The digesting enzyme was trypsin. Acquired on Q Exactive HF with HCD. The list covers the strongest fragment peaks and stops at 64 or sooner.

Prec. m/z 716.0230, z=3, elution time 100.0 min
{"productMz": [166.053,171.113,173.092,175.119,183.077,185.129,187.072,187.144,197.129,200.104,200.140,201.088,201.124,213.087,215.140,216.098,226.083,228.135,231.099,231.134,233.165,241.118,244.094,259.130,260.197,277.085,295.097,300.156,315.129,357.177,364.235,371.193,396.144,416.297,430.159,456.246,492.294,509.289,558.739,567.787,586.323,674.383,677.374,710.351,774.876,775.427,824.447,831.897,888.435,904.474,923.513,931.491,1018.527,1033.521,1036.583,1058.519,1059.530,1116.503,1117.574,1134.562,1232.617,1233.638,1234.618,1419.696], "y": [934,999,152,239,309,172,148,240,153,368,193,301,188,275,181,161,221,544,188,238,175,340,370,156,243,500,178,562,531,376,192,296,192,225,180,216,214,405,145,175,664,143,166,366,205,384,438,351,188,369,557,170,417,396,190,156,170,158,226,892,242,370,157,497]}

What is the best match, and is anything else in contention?
GIEALNEGEVTEETEEIRK
ID confidence: 99%
Next best: none

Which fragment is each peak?
416.297 = y3 | 674.383 = y5 | 775.427 = y6 | 904.474 = y7 | 1033.521 = y8 | 1134.562 = y9 | 567.787 = y9²⁺ | 1233.638 = y10 | 1419.696 = y12 | 710.351 = y12²⁺ | 774.876 = y13²⁺ | 831.897 = y14²⁺ | 888.435 = y15²⁺ | 171.113 = b2 | 300.156 = b3 | 371.193 = b4 | 200.140 = y3-NH3²⁺ | 357.177 = int. LNE | 430.159 = int. NEGE

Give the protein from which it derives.
Bublin coiled-coil protein (bbln-1, Q18012, Caenorhabditis elegans), residues 30 to 48.